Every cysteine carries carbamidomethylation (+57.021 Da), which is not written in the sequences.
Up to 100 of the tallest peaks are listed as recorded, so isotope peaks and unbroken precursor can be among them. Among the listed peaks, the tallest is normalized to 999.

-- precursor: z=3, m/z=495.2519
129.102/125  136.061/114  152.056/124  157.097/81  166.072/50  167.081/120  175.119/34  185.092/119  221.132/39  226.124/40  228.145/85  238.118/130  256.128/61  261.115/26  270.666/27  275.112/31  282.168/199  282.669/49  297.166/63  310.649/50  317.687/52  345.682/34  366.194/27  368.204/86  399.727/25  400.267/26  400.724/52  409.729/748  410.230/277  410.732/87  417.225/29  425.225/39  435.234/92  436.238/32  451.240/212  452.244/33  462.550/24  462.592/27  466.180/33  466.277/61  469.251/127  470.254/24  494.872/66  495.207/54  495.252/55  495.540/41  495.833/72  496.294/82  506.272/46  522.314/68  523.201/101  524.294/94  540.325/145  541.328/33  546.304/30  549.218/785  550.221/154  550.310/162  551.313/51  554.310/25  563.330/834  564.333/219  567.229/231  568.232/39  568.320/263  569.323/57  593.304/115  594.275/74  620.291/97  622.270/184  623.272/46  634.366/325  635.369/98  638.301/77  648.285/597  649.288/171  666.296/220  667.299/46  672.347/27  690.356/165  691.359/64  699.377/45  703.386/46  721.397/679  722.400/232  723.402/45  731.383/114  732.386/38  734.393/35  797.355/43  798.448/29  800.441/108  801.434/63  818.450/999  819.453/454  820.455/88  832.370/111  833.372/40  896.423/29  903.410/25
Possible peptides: {"RAS(+79.97)ATVPSAPYRK": "near certain, 99%"}
Mods: phosphorylation on S3; Chemical formula: C61H103N20O21P; Precursor error: -0.4 ppm; Intensity explained: 76%; Cleavages seen: 8 of 12; Observed mass: 1482.734 Da; Stretches of unproven order: R1-A2, S3-A4, Y11-K13
Labelled peaks:
y7	818.450
y4	563.330
b5-H2O	549.218
y7++	409.729
y6	721.397
b6-H2O	648.285
y7 isotope	819.453
y5	634.366
y7++ isotope	410.230
b6-H3PO4	568.320
y6 isotope	722.400
b5	567.229
b6	666.296
y4 isotope	564.333
y4++	282.168
b6-H2O isotope	649.288
b5-H2O isotope	550.221
internal PSA-H2O	238.118
b5-H3PO4	469.251
y1-H2O	129.102
internal PS-H2O	167.081
internal PS	185.092
b8-H2O	832.370
y7-H2O	800.441
y5 isotope	635.369
y11-NH3++	620.291
y7 2nd isotope	820.455
y7++ 2nd isotope	410.732
b4-H3PO4	368.204
b2	228.145
internal PS-CO	157.097
a6	638.301
y7-H2O isotope	801.434
b3-H3PO4	297.166
y3	466.277
internal PSA	256.128
b6-H3PO4 isotope	569.323
precursor+++	495.252
y5++	317.687
y7-H2O++	400.724
y4++ isotope	282.669
b6 isotope	667.299
y6-H2O	703.386
y6 2nd isotope	723.402
b8-H2O isotope	833.372
b5 isotope	568.232
b4	466.180
b5-H2O++	275.112
y4-NH3	546.304
internal PYR	417.225
precursor-H3PO4+++	462.592
internal PSAPYR	672.347
b9-H2O	903.410
b5-H3PO4 isotope	470.254

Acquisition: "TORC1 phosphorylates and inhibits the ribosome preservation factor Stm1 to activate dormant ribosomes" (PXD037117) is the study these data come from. The study covers Saccharomyces cerevisiae and Homo sapiens. Cells lysed in guanidine HCl, reduced, alkylated with chloroacetamide, trypsin digested, C18 desalted, Fe(III)-IMAC phosphopeptide enrichment; EASY-nLC 1200 C18 nanoLC, Orbitrap Fusion Lumos DDA with HCD and Orbitrap MS2. Sample conditions: extract: phosphopeptides (Fe(III)-IMAC enrichment). Acquired on Orbitrap Fusion Lumos.